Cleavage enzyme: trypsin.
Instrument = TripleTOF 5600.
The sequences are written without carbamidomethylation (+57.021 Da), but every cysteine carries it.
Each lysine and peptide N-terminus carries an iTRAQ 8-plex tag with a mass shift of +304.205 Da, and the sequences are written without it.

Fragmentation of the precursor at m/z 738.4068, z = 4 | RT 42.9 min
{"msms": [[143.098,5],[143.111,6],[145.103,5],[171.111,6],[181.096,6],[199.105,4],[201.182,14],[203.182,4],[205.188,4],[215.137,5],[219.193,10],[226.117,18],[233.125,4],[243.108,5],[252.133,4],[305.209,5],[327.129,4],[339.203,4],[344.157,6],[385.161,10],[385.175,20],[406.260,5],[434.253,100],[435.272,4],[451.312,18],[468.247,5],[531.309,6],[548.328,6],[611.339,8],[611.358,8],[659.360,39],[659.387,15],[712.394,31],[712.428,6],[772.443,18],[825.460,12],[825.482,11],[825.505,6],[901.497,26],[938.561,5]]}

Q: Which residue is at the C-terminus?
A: It is lysine (K).

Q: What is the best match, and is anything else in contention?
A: EPQIEPTADLTGITNQLITCK [high]

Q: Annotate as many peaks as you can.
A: GI internal = 171.111, PT-H2O internal = 181.096, PT internal = 199.105, LT internal = 215.137, PQ internal = 226.117, NQ internal = 243.108, tag ion = 305.209, PQI internal = 339.203, TNQ internal = 344.157, a1 = 406.260, b1 = 434.253, y1 = 451.312, PQIE internal = 468.247, b2 = 531.309, y2 = 611.358, b3 = 659.360, y3 = 712.394, b4 = 772.443, y4 = 825.482, b5 = 901.497, y5 = 938.561